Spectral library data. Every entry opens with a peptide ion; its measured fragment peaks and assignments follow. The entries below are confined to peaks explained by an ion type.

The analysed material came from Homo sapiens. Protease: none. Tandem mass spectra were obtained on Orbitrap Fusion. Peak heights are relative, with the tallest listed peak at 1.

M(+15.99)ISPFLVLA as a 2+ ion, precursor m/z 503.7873
86.096; 0.403 [Imm-L/I]
120.081; 0.021 [Imm-F]
185.165; 0.019 [int(LV-28)]
197.128; 0.013 [b2-64]
203.139; 0.220 [y2]
213.160; 0.019 [int(LV)]
217.134; 0.034 [int(PF-28)]
233.132; 0.028 [a2]
245.128; 0.058 [int(PF)]
261.127; 0.061 [b2]
284.161; 0.015 [b3-64]
302.207; 0.014 [y3]
332.160; 0.033 [int(SPF)]
348.159; 0.075 [b3]
358.213; 0.060 [int(PFL)]
445.245; 0.024 [int(ISPF)]
457.281; 0.020 [int(PFLV)]
528.282; 0.012 [b5-64]
564.285; 0.018 [a5]
592.280; 0.088 [b5]
641.366; 0.023 [b6-64]
677.368; 0.033 [a6]
687.353; 0.015 [b6-18]
705.364; 0.261 [b6]
740.433; 0.042 [b7-64]
776.436; 0.035 [a7]
786.421; 0.037 [b7-18]
804.431; 1.000 [b7]
917.515; 0.268 [b8]
Est. probability: 99%